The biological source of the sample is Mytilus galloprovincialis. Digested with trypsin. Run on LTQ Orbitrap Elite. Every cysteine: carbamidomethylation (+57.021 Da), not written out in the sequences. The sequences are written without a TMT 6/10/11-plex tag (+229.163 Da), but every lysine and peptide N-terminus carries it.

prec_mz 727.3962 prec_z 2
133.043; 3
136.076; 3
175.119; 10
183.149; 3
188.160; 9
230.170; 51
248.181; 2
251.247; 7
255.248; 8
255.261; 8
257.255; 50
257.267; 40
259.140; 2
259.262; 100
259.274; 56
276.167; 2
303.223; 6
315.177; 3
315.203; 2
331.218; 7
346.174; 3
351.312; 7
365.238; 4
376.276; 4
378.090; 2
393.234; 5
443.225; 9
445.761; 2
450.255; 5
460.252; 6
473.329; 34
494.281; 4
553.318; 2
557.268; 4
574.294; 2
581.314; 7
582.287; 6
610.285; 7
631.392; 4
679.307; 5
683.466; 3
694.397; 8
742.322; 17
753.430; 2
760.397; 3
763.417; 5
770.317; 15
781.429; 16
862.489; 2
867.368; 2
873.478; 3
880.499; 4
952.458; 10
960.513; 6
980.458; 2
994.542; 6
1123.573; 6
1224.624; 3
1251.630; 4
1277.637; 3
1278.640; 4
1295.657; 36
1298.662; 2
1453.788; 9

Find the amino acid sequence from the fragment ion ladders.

The 2+ precursor ion, m/z 727.3962, has neutral mass 1452.778 Da.

y ions: C-terminus first, starting mass water plus a proton (19.018):
y1 175.119: +156.101 = R
y2 276.167: +101.048 = T
y4 460.252: +184.085 = a mass that would fit P + S
y5 574.294: +114.042 = N
y7 760.397: +186.103 = a mass that would fit S + V
y8 873.478: +113.081 = L/I
y9 960.513: +87.035 = S
y10 1123.573: +163.060 = Y
Whole peptide (MH+) minus the last y ion: 330.21 = T with the terminal +229.16

The b ladder begins at 1.007 (a proton) and is read from the N-terminus:
b1 331.218: +330.211 = T with the terminal +229.16
b2 494.281: +163.063 = Y
b3 581.314: +87.033 = S
b4 694.397: +113.083 = L/I
b5 781.429: +87.032 = S
b6 880.499: +99.070 = V
b7 994.542: +114.043 = N

The steps fix TYSLSVN{184.085}TR, where a mass stands for residues that they leave open. Read L as L or I.

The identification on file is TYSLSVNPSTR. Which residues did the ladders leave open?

184.085 Da is PS, whose residues add up to 184.085.
Its calculated mass is 1452.778 Da, and the precursor gives 1452.778.

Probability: 99%
Fragment matches: 136.08 (imm Y), 175.12 (y1), 230.17 (tag ion), 259.14 (y2-NH3), 276.17 (y2), 303.22 (a1), 331.22 (b1), 346.17 (y3-NH3), 443.23 (y4-NH3), 460.25 (y4), 494.28 (b2), 553.32 (a3), 557.27 (y5-NH3), 574.29 (y5), 581.31 (b3), 694.40 (b4), 753.43 (a5), 760.40 (y7), 763.42 (b5-H2O), 781.43 (b5), 862.49 (b6-H2O), 873.48 (y8), 880.50 (b6), 960.51 (y9), 994.54 (b7), 1123.57 (y10), 1453.79 (precursor)